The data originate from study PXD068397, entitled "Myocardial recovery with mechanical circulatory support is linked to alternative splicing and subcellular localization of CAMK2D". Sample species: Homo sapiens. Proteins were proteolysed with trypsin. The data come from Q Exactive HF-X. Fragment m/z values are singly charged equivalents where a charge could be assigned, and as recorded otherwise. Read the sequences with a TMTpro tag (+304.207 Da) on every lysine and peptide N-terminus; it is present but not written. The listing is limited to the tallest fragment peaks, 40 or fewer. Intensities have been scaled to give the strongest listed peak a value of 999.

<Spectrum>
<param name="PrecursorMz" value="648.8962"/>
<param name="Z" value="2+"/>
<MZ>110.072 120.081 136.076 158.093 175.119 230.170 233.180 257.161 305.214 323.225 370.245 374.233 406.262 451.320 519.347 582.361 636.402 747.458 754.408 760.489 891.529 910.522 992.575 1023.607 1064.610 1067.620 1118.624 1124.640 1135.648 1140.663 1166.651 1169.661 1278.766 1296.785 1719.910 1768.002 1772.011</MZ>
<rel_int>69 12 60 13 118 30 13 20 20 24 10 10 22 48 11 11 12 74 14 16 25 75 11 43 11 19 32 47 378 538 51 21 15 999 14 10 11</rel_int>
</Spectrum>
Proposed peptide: TLEVYLVR
P(correct): 0.99
Modified residues: only the fixed ones | Molecular formula: C54[13C]7H102N12[15N]2O16 | Monoisotopic mass: 1295.7774 Da | Mass error: +0.4 ppm | Explained intensity: 51% | Cleavages seen: 6 of 7 | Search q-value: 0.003 | Protein's organism: Homo sapiens | Order not shown by the fragments: E3-V4
Fragment assignments: 136.076 -> immonium Y; 158.093 -> y_1-NH3; 175.119 -> y_1; 257.161 -> y_2-NH3; 305.214 -> cleaved tag; 370.245 -> y_3-NH3; 406.262 -> b_1; 519.347 -> b_2; 747.458 -> b_4; 891.529 -> y_7; 910.522 -> b_5; 1023.607 -> b_6; 1296.785 -> p